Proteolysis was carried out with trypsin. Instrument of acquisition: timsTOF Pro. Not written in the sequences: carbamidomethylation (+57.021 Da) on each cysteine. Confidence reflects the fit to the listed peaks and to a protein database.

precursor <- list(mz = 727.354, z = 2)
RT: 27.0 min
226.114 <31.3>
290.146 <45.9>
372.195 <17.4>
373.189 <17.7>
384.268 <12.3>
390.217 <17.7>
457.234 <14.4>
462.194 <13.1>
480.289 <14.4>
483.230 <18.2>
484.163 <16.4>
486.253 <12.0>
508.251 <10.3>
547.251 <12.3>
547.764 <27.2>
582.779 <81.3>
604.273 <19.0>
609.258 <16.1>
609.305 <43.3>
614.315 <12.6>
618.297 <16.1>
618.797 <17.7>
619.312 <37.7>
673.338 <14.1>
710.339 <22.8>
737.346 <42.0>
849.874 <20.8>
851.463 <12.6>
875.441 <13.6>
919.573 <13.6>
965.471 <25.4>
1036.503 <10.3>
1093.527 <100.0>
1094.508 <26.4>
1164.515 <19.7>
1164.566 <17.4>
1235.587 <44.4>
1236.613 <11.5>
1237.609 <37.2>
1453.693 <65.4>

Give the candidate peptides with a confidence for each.
AFAAGADIKEMSDK - almost certain

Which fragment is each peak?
[(290.146, "b3"), (462.194, "y4-H2O"), (483.230, "y8^2"), (486.253, "int DIKE"), (582.779, "y11^2"), (604.273, "b7"), (609.258, "y5"), (609.305, "y12-H2O^2"), (618.297, "y12^2"), (618.797, "y12^2 13C"), (737.346, "y6"), (965.471, "y8"), (1036.503, "y9"), (1093.527, "y10"), (1164.566, "y11"), (1235.587, "y12"), (1453.693, "p")]

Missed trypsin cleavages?
Missed sites: 1, after K9.

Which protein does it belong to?
enoyl-CoA hydratase (CCNA_00006, A0A0H3C490), residues 64 to 77.

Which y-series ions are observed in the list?
y5, y6, y8, y9, y10, y11 and y12.